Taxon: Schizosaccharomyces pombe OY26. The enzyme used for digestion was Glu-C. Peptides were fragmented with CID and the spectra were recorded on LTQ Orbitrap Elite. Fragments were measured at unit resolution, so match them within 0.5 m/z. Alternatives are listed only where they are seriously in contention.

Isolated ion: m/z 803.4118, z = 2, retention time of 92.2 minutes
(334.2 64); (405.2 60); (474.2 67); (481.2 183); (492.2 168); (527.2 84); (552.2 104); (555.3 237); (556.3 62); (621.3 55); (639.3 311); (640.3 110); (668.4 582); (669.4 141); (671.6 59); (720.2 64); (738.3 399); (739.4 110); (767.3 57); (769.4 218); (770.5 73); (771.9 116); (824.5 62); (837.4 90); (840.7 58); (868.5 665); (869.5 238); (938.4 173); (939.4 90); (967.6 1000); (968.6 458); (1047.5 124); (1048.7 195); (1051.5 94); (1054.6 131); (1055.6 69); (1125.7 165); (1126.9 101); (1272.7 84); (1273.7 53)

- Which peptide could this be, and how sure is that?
  1. GRDLIITVVSAM(+15.99)GEE - 0.99

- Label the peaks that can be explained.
  967.6 b9, 868.5 b8, 668.4 b6, 968.6 b9 M+1, 738.3 y7, 639.3 y6, 869.5 b8 M+1, 555.3 b5, 769.4 b7, 481.2 y4, 938.4 y9, 1125.7 b11, 669.4 b6 M+1, 1054.6 b10, 739.4 y7 M+1, 640.3 y6 M+1, 552.2 y5, 1051.5 y10, 939.4 y9 M+1, 837.4 y8, 1272.7 b12, 770.5 b7 M+1, 1055.6 b10 M+1, 334.2 y3, 720.2 y7-H2O, 556.3 b5 M+1, 840.7 a8, 621.3 y6-H2O, 1273.7 b12 M+1

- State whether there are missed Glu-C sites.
  The enzyme failed to cut after E14, giving a count of 1.